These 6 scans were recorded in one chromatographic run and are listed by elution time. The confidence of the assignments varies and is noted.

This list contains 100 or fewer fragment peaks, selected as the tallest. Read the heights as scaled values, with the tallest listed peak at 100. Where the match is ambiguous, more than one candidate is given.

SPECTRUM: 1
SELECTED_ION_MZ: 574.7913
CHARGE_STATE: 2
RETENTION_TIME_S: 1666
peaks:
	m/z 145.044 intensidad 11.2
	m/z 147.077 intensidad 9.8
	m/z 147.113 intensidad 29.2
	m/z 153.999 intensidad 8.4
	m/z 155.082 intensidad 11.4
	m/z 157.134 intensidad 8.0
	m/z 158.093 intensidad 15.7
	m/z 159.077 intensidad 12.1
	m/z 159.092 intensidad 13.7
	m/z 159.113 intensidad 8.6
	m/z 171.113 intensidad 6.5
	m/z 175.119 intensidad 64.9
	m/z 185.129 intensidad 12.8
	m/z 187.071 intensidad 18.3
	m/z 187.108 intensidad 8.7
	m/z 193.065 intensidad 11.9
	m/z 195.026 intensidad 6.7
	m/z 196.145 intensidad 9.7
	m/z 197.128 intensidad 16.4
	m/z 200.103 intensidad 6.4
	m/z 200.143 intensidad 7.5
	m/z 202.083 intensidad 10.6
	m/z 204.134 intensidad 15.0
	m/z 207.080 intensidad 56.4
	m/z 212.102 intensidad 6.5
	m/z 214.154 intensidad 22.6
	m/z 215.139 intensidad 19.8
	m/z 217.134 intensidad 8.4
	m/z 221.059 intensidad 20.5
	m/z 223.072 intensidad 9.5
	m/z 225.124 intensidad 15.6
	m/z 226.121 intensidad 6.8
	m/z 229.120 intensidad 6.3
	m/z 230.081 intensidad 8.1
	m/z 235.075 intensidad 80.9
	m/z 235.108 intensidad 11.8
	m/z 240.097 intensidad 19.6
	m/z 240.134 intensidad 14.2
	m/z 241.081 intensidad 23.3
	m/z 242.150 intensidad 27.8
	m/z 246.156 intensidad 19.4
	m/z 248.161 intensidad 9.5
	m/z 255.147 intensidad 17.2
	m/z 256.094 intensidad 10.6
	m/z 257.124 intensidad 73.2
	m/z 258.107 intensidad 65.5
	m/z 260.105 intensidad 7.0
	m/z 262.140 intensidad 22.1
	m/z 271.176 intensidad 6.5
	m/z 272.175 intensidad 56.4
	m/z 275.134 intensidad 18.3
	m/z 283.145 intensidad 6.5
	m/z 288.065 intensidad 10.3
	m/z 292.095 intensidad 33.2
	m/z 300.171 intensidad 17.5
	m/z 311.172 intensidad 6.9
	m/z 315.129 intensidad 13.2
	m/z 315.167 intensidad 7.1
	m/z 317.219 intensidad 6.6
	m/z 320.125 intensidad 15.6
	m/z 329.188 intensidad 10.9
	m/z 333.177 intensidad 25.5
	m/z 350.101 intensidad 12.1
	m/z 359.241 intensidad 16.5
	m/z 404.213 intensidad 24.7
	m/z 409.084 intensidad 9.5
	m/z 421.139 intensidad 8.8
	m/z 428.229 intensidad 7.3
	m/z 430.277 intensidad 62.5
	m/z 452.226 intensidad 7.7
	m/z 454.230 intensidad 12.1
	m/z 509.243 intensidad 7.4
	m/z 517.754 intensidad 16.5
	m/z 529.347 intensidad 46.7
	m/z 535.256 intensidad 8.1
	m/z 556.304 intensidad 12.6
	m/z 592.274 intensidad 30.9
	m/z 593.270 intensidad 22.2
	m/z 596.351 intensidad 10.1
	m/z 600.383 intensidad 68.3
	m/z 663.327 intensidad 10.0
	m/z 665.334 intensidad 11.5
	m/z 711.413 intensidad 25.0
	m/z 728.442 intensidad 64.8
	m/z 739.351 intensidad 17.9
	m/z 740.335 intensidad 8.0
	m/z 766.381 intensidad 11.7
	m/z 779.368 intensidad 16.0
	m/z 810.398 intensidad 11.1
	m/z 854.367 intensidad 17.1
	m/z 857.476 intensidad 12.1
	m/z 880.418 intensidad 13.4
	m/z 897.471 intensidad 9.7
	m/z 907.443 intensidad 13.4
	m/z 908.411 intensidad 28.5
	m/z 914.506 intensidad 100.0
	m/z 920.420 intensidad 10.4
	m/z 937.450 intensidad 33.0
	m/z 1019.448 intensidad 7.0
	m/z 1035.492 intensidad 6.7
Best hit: AM(diox)GEQAVALAR - 0.85
Annotation:
| m/z | ion |
|---|---|
| 158.093 | y1-NH3 |
| 175.119 | y1 |
| 207.080 | a2 |
| 235.075 | b2 |
| 242.150 | internal-AVA |
| 246.156 | y2 |
| 292.095 | b3 |
| 315.129 | internal-GEQ |
| 350.101 | internal-M(diox)GE |
| 359.241 | y3 |
| 421.139 | b4 |
| 430.277 | y4 |
| 529.347 | y5 |
| 600.383 | y6 |
| 711.413 | y7-NH3 |
| 728.442 | y7 |
| 857.476 | y8 |
| 897.471 | y9-NH3 |
| 914.506 | y9 |

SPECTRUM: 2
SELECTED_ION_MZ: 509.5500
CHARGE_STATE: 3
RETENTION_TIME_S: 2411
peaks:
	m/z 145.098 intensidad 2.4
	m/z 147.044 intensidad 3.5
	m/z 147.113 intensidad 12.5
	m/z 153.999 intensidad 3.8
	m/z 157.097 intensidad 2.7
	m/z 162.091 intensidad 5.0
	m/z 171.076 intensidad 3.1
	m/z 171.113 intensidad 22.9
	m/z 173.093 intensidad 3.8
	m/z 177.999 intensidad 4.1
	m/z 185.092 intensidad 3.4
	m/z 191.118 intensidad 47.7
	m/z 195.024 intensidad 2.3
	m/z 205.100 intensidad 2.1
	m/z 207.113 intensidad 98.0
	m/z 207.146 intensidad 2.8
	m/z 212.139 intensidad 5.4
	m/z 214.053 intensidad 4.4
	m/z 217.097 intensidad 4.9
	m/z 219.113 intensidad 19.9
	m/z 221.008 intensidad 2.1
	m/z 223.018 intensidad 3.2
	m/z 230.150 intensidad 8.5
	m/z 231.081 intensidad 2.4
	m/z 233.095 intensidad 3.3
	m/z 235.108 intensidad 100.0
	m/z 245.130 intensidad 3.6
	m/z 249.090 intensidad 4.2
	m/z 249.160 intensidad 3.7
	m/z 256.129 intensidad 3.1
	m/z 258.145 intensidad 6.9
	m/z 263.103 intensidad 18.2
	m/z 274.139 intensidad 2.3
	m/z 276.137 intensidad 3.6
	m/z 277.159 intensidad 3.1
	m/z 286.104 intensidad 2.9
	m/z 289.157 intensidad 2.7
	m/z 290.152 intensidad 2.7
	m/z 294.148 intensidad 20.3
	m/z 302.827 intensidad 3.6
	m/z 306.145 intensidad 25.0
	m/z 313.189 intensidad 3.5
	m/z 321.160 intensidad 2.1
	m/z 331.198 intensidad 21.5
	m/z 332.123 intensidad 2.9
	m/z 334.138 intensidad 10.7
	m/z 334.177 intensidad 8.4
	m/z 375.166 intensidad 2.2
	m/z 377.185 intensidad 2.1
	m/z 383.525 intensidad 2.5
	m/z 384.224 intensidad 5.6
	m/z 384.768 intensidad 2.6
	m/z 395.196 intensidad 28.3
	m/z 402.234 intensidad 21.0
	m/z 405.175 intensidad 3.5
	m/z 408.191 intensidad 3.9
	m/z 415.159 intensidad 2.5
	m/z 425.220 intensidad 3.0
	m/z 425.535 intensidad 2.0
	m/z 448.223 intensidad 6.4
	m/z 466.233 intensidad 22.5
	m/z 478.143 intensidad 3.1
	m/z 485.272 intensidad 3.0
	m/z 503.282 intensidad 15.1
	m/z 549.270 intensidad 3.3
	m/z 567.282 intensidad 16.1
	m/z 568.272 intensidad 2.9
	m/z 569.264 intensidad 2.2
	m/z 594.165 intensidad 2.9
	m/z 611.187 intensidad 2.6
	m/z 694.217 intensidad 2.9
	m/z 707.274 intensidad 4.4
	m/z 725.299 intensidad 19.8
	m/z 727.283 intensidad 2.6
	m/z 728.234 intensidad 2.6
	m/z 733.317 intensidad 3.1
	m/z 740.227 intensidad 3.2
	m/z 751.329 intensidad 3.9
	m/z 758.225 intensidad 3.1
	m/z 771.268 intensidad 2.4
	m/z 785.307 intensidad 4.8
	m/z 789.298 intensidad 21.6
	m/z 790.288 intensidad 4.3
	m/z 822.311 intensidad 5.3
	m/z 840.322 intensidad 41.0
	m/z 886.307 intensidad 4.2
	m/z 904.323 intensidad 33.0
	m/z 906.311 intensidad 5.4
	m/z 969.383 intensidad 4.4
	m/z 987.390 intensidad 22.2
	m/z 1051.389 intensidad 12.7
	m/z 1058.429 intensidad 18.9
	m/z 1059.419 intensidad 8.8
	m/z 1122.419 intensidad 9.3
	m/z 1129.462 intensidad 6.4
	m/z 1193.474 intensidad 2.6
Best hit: GLYAAFDC(cys)TATM(ox)K - 0.90
Annotation:
| m/z | ion |
|---|---|
| 147.113 | y1 |
| 171.113 | b2 |
| 230.150 | y2-CH4SO |
| 256.129 | internal-TAT-H2O |
| 274.139 | internal-TAT |
| 276.137 | y2-H2O |
| 290.152 | internal-AAF |
| 294.148 | y2 |
| 306.145 | internal-YAA |
| 331.198 | y3-CH4SO |
| 334.138 | internal-AFD |
| 334.177 | b3 |
| 377.185 | y3-H2O |
| 395.196 | y3 |
| 402.234 | y4-CH4SO |
| 405.175 | internal-AAFD |
| 448.223 | y4-H2O |
| 466.233 | y4 |
| 503.282 | y5-CH4SO |
| 549.270 | y5-H2O |
| 567.282 | y5 |
| 725.299 | y6-CH4SO |
| 789.298 | y6 |
| 840.322 | y7-CH4SO |
| 886.307 | y7-H2O |
| 904.323 | y7 |
| 987.390 | y8-CH4SO |
| 1051.389 | y8 |
| 1058.429 | y9-CH4SO |
| 1122.419 | y9 |
| 1129.462 | y10-CH4SO |
| 1193.474 | y10 |

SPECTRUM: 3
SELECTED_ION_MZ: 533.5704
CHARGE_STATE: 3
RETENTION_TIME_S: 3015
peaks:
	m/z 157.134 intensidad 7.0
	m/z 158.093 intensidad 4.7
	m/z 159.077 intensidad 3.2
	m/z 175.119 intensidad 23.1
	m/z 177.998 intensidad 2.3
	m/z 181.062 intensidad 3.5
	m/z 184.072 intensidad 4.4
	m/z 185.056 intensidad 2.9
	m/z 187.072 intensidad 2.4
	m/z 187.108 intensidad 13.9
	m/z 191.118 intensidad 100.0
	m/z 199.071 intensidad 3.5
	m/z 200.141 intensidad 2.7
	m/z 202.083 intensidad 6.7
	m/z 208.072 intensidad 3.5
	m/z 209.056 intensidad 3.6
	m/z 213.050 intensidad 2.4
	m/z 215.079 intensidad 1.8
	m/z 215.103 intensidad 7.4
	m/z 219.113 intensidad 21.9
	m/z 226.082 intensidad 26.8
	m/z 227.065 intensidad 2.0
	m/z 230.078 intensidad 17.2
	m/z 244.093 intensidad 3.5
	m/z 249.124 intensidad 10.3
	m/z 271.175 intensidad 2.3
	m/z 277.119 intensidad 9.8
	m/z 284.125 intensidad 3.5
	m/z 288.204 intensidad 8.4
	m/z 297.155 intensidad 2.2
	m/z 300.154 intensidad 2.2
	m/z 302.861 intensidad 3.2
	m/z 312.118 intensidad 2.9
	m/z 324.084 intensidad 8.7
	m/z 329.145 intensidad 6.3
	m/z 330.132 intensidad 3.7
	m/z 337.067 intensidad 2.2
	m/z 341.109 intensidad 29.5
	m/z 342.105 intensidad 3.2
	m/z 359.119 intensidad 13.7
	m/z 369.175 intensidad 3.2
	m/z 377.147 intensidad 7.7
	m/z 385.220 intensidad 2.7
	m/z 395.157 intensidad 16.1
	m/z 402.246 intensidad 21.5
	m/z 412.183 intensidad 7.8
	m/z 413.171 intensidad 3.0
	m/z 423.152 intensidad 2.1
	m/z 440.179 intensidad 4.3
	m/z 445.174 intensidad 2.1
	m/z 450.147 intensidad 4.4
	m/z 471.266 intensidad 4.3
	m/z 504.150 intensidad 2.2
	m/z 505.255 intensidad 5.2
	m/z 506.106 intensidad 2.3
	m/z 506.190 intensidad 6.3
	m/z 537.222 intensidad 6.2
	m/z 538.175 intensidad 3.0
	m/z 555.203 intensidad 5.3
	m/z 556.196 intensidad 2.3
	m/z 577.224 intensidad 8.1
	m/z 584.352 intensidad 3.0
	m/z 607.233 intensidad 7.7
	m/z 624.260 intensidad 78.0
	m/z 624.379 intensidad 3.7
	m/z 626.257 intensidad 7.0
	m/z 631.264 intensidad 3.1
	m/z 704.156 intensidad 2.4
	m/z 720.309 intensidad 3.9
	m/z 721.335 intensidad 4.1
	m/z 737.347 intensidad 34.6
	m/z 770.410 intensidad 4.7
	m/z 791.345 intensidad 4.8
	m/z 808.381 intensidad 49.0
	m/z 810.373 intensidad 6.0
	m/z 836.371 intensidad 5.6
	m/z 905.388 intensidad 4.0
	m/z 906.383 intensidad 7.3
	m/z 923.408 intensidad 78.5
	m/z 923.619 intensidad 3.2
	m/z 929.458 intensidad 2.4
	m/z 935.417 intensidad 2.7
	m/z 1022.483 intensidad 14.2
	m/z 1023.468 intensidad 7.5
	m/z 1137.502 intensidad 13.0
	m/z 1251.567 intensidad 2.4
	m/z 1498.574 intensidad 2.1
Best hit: AFENDVDALC(cys)NLR - 0.90
Annotation:
| m/z | ion |
|---|---|
| 158.093 | y1-NH3 |
| 159.077 | internal-DA-CO |
| 175.119 | y1 |
| 187.072 | internal-DA |
| 187.108 | internal-DV-CO |
| 191.118 | a2 |
| 202.083 | internal-ND-CO |
| 215.103 | internal-DV |
| 219.113 | b2 |
| 226.082 | internal-EN-H2O |
| 230.078 | internal-ND |
| 244.093 | internal-EN |
| 249.124 | internal-FE-CO |
| 271.175 | y2-NH3 |
| 277.119 | internal-FE |
| 288.204 | y2 |
| 300.154 | internal-DAL |
| 329.145 | internal-NDV |
| 330.132 | internal-DVD |
| 337.067 | internal-C(cys)N |
| 341.109 | internal-END-H2O |
| 359.119 | internal-END |
| 369.175 | y5(2+) |
| 385.220 | y3-NH3 |
| 402.246 | y3 |
| 445.174 | b4-NH3 |
| 450.147 | internal-LC(cys)N |
| 506.190 | internal-FEND |
| 577.224 | b5 |
| 607.233 | y4-NH3 |
| 624.260 | y4 |
| 737.347 | y5 |
| 808.381 | y6 |
| 906.383 | y7-NH3 |
| 923.408 | y7 |
| 1022.483 | y8 |
| 1137.502 | y9 |

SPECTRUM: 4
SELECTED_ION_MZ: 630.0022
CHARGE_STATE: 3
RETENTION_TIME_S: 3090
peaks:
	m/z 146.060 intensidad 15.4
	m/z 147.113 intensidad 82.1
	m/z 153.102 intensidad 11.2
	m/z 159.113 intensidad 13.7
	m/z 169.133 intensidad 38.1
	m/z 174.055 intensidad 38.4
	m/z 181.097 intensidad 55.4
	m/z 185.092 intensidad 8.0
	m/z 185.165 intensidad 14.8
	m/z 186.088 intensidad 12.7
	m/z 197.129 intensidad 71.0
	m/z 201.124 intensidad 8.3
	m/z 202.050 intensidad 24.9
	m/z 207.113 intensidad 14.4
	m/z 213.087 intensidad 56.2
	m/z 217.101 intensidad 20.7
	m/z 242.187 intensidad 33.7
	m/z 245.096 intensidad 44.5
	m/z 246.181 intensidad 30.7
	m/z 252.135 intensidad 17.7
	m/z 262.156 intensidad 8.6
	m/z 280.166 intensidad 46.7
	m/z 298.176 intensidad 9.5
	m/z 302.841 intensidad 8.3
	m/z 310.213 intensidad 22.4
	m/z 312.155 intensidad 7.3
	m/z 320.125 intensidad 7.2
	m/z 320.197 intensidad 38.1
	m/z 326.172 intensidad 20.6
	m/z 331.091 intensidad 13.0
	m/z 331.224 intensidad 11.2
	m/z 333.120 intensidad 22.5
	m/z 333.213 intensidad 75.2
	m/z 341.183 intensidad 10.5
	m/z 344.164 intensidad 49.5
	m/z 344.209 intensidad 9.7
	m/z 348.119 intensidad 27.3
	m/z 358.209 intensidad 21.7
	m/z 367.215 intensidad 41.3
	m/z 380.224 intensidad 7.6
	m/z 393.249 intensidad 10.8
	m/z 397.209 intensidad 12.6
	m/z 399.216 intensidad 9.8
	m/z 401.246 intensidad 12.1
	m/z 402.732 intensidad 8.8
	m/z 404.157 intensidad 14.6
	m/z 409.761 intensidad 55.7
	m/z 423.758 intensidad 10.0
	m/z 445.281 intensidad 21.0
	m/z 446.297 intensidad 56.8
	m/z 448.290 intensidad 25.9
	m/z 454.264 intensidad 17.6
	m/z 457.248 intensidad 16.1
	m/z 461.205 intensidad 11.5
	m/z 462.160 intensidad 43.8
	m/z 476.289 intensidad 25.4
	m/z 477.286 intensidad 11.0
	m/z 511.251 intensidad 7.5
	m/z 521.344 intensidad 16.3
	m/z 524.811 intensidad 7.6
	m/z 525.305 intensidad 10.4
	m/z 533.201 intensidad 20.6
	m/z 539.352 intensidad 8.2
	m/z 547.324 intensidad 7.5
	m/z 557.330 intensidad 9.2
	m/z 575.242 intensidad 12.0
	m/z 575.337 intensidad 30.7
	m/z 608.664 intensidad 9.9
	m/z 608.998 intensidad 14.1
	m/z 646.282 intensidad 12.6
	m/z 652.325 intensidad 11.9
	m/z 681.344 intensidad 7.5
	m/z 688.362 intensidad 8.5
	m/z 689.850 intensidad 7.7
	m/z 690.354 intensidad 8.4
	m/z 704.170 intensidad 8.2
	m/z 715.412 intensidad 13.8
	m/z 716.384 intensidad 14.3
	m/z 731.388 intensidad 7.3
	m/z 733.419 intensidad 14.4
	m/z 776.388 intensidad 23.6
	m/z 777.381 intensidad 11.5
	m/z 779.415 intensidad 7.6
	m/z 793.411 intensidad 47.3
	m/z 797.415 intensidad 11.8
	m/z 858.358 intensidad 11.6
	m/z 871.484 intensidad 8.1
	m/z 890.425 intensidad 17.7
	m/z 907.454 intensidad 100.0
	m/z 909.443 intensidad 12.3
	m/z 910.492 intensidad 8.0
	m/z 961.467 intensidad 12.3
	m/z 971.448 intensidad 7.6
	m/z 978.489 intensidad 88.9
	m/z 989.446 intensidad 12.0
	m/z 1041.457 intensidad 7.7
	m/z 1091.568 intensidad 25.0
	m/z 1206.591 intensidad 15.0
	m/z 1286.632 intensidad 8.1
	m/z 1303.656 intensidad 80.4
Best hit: M(ox)PVIKPDIANW(diox)ELSVK - 0.90
Annotation:
| m/z | ion |
|---|---|
| 147.113 | y1 |
| 169.133 | internal-PV-CO |
| 181.097 | b2-CH4SO |
| 185.092 | internal-PD-CO |
| 186.088 | internal-AN |
| 197.129 | internal-PV |
| 201.124 | internal-LS |
| 213.087 | internal-PD |
| 217.101 | a2 |
| 242.187 | internal-IK |
| 245.096 | b2 |
| 246.181 | y2 |
| 280.166 | b3-CH4SO |
| 310.213 | internal-PVI |
| 320.125 | internal-W(diox)E-CO |
| 326.172 | internal-PDI |
| 333.120 | internal-NW(diox) |
| 333.213 | y3 |
| 341.183 | internal-KPD |
| 344.164 | b3 |
| 348.119 | internal-W(diox)E |
| 393.249 | b4-CH4SO |
| 397.209 | y6(2+) |
| 399.216 | b7(2+) |
| 404.157 | internal-ANW(diox) |
| 446.297 | y4 |
| 454.264 | internal-IKPD |
| 457.248 | b4 |
| 461.205 | internal-W(diox)EL |
| 462.160 | internal-NW(diox)E |
| 511.251 | internal-PDIAN |
| 521.344 | b5-CH4SO |
| 533.201 | internal-ANW(diox)E |
| 557.330 | y5-H2O |
| 575.242 | internal-NW(diox)EL |
| 575.337 | y5 |
| 608.664 | p-CH4SO(3+) |
| 608.998 | p-CH4SO(3+) M+1 |
| 652.325 | y11(2+) |
| 716.384 | y12(2+) |
| 733.419 | b7-CH4SO |
| 776.388 | y6-NH3 |
| 779.415 | b7-H2O |
| 793.411 | y6 |
| 797.415 | b7 |
| 890.425 | y7-NH3 |
| 907.454 | y7 |
| 961.467 | y8-NH3 |
| 978.489 | y8 |
| 1091.568 | y9 |
| 1206.591 | y10 |
| 1286.632 | y11-NH3 |
| 1303.656 | y11 |

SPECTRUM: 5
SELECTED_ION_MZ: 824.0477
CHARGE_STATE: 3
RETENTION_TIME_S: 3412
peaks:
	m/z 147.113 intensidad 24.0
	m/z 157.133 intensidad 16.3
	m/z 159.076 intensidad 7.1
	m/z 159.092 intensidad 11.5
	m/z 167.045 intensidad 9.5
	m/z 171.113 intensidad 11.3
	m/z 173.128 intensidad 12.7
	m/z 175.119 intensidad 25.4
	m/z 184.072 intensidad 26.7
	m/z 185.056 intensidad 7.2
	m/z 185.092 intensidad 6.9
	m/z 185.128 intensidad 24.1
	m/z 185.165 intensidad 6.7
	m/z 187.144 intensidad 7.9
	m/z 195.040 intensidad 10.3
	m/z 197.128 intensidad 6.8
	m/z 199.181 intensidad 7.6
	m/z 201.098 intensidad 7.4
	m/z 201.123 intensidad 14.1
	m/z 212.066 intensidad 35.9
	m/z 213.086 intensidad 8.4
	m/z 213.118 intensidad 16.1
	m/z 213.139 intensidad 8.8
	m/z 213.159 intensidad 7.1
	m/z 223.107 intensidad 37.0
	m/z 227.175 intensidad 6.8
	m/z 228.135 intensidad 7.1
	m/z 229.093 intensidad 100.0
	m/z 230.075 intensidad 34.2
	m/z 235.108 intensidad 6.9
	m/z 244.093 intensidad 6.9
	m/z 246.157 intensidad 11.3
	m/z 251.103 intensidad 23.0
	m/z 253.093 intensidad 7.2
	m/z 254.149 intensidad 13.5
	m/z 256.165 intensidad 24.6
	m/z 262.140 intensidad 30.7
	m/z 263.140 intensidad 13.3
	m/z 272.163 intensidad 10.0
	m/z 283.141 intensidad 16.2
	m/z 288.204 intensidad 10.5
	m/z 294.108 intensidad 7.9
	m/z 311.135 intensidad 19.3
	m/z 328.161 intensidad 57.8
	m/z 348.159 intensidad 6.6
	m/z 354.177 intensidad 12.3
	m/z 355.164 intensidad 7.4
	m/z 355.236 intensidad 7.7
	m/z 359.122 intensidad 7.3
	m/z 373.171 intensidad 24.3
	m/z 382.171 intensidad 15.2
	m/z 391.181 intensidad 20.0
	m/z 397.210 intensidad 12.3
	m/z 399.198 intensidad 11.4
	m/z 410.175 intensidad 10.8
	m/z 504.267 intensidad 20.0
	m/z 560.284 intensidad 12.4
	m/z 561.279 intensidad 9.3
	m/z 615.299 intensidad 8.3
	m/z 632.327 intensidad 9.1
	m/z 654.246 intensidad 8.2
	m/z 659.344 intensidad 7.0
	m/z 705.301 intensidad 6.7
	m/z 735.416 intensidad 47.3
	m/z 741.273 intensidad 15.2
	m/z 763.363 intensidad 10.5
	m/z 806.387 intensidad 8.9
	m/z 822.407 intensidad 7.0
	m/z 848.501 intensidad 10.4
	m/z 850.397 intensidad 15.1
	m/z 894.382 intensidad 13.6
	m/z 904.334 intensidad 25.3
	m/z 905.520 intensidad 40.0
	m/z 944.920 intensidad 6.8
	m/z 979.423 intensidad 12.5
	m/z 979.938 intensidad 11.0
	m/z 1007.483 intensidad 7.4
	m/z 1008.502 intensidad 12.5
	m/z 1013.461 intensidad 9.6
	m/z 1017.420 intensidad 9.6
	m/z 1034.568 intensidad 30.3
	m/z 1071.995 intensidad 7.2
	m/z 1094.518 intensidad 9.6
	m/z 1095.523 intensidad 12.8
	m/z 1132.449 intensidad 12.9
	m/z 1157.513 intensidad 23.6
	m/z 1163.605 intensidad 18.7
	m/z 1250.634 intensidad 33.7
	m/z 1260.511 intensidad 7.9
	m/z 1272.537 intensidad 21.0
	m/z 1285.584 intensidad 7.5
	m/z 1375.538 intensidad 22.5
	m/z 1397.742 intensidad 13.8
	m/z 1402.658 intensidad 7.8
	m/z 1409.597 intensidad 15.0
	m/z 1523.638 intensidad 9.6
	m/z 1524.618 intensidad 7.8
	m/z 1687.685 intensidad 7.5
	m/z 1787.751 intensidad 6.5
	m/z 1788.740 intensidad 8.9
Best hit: NNVAIAVTYNHDGSYSMQIEDK picked at isotope +1 - 0.60; NNVAIAVTYN(deam)HDGSYSMQIEDK - 0.20
Annotation for the first candidate:
| m/z | ion |
|---|---|
| 147.113 | y1 |
| 201.098 | a2 |
| 212.066 | b2-NH3 |
| 229.093 | b2 |
| 254.149 | internal-AVT-H2O |
| 256.165 | internal-AIA |
| 262.140 | y2 |
| 272.163 | internal-AVT |
| 311.135 | b3-NH3 |
| 328.161 | b3 |
| 355.236 | internal-VAIA |
| 373.171 | y3-H2O |
| 382.171 | b4-NH3 |
| 391.181 | y3 |
| 399.198 | b4 |
| 504.267 | y4 |
| 615.299 | y5-NH3 |
| 632.327 | y5 |
| 705.301 | y12(2+) |
| 763.363 | y6 |
| 850.397 | y7 |
| 894.382 | y15(2+) |
| 979.423 | y17(2+) |
| 1013.461 | y8 |
| 1157.513 | y10 |
| 1272.537 | y11 |
| 1409.597 | y12 |
| 1523.638 | y13 |
| 1787.751 | y15 |
| 1788.740 | y15 M+1 |

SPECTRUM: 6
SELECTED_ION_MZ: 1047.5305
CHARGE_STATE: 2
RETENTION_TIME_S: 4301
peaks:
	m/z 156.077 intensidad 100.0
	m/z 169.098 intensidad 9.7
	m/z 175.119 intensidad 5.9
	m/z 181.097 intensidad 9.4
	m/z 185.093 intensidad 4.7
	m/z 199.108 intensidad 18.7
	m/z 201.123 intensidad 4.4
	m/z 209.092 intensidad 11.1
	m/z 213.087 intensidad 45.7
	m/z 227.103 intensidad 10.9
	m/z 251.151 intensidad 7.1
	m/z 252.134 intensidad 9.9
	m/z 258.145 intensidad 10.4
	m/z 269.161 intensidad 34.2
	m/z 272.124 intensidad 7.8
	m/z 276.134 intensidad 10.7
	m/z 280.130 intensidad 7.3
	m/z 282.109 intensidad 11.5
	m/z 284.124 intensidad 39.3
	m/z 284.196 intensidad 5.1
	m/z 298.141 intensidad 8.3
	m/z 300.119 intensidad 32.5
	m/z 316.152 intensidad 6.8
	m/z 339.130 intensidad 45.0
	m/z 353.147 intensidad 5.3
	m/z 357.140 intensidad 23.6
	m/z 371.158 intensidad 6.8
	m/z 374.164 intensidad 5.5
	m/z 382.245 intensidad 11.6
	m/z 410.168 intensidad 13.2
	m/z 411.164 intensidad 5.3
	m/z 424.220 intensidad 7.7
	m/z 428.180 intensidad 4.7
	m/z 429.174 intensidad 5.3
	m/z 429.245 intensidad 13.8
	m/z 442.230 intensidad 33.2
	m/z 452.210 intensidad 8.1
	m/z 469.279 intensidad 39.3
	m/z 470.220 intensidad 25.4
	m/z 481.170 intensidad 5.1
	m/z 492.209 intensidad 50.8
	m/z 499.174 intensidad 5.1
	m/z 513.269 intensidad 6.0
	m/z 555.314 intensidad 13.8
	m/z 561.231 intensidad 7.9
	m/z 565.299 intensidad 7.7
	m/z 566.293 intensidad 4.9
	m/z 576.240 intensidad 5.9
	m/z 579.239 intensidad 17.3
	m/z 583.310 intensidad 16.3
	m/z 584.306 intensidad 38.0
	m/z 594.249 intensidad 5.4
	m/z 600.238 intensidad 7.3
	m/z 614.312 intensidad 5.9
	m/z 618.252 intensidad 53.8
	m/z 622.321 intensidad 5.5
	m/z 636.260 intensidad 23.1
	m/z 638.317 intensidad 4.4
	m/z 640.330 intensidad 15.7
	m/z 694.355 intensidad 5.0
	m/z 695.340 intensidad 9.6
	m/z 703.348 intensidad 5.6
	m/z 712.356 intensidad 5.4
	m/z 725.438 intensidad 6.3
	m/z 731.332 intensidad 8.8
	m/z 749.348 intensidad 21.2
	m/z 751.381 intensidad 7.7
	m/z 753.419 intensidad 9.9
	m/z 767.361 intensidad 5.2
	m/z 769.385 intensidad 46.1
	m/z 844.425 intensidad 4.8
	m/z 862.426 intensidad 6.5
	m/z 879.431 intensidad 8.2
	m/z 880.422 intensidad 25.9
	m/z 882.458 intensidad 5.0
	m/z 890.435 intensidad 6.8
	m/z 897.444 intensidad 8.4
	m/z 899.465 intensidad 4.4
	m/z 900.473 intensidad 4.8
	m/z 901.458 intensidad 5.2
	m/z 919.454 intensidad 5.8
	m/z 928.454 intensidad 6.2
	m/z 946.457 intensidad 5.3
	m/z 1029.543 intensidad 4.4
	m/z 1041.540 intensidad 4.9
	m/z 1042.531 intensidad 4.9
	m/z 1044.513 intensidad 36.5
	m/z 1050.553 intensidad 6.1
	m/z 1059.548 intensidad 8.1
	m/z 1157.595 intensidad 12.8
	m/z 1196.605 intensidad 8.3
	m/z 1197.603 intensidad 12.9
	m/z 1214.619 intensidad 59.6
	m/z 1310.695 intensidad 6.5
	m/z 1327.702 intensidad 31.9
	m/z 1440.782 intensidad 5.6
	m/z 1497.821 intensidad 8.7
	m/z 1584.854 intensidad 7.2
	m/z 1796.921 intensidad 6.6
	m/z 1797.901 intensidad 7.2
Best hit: EPAPDSGLLGLFQGQN(deam)SLLH - 0.95
Annotation:
| m/z | ion |
|---|---|
| 156.077 | y1 |
| 169.098 | internal-PA |
| 185.093 | internal-PD-CO |
| 199.108 | a2 |
| 201.123 | internal-SL |
| 209.092 | b2-H2O |
| 213.087 | internal-PD |
| 227.103 | b2 |
| 251.151 | y2-H2O |
| 258.145 | internal-SGL |
| 269.161 | y2 |
| 276.134 | internal-FQ |
| 280.130 | b3-H2O |
| 282.109 | internal-PDS-H2O |
| 284.124 | internal-APD |
| 284.196 | internal-GLL |
| 298.141 | b3 |
| 300.119 | internal-PDS |
| 316.152 | internal-N(deam)SL |
| 357.140 | internal-PDSG |
| 371.158 | internal-APDS |
| 382.245 | y3 |
| 429.174 | internal-QGQN(deam) |
| 469.279 | y4 |
| 492.209 | b5-H2O |
| 566.293 | y5-H2O |
| 579.239 | b6-H2O |
| 583.310 | internal-PDSGLL |
| 584.306 | y5 |
| 636.260 | b7-H2O |
| 694.355 | y6-H2O |
| 695.340 | y6-NH3 |
| 749.348 | b8-H2O |
| 751.381 | y7-H2O |
| 767.361 | b8 |
| 769.385 | y7 |
| 862.426 | b9-H2O |
| 879.431 | y8-H2O |
| 880.422 | y8-NH3 |
| 897.444 | y8 |
| 919.454 | b10-H2O |
| 1044.513 | y9 |
| 1050.553 | b11 |
| 1157.595 | y10 |
| 1196.605 | y11-H2O |
| 1214.619 | y11 |
| 1327.702 | y12 |
| 1440.782 | y13 |
| 1497.821 | y14 |
| 1584.854 | y15 |
| 1796.921 | y17 |

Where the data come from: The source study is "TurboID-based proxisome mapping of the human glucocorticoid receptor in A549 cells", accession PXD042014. The material is from Homo sapiens. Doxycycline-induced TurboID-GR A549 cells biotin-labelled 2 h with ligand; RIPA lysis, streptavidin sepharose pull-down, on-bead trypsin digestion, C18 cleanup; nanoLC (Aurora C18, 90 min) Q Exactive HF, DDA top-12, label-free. Recorded for this sample: strain: A549; material: cells; extract: streptavidin pull-down of biotinylated proteins. The protease used was trypsin. Precursors were fragmented using HCD; instrument: Q Exactive HF.